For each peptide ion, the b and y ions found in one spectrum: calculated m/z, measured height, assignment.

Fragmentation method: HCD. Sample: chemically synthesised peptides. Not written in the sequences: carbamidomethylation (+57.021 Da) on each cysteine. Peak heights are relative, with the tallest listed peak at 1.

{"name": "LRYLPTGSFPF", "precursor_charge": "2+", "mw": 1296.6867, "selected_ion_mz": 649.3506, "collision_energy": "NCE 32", "peak_list": [[166.086, 0.02, "y(1)"], [263.139, 1.00, "y(2)"], [270.192, 0.01, "b(2)"], [410.207, 0.03, "y(3)"], [433.256, 0.01, "b(3)"], [444.751, 0.01, "b(8)^2"], [546.340, 0.06, "b(4)"], [744.440, 0.01, "b(6)"], [801.462, 0.02, "b(7)"], [888.494, 0.11, "b(8)"], [1035.562, 0.24, "b(9)"]]}

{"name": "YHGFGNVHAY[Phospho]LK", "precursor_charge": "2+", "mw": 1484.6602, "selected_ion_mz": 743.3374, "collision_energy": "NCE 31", "peak_list": [[147.113, 0.09, "y(1)"], [260.197, 0.09, "y(2)"], [301.130, 1.00, "b(2)"], [358.151, 0.19, "b(3)"], [492.228, 0.01, "b(9)^2"], [503.227, 0.12, "y(3)"], [505.219, 0.05, "b(4)"], [562.241, 0.02, "b(5)"], [574.264, 0.20, "y(4)"], [593.276, 0.09, "y(10)^2"], [613.743, 0.22, "b(10)^2"], [661.806, 0.58, "y(11)^2"], [670.285, 0.06, "b(11)^2"], [676.284, 0.02, "b(6)"], [711.323, 0.23, "y(5)"], [775.352, 0.06, "b(7)"], [810.391, 0.03, "y(6)"], [912.411, 0.08, "b(8)"], [981.455, 0.17, "y(8)"], [983.448, 0.06, "b(9)"], [1128.524, 0.13, "y(9)"], [1185.545, 0.78, "y(10)"], [1226.478, 0.02, "b(10)"]]}

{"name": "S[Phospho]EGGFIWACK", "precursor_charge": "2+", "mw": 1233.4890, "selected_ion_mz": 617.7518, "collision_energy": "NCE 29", "peak_list": [[147.113, 0.22, "y(1)"], [297.048, 0.03, "b(2)"], [307.143, 0.41, "y(2)"], [339.176, 0.04, "y(5)^2"], [354.070, 0.06, "b(3)"], [378.181, 0.44, "y(3)"], [411.091, 0.02, "b(4)"], [412.710, 0.03, "y(6)^2"], [564.260, 0.89, "y(4)"], [677.344, 0.52, "y(5)"], [824.412, 0.21, "y(6)"], [881.434, 1.00, "y(7)"], [938.455, 0.67, "y(8)"], [1067.498, 0.07, "y(9)"]]}

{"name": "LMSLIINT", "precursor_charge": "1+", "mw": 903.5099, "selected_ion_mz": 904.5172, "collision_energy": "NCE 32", "peak_list": [[234.108, 0.15, "y(2)"], [245.132, 0.38, "b(2)"], [332.164, 0.94, "b(3)"], [347.193, 0.05, "y(3)"], [445.248, 1.00, "b(4)"], [558.332, 0.44, "b(5)"]]}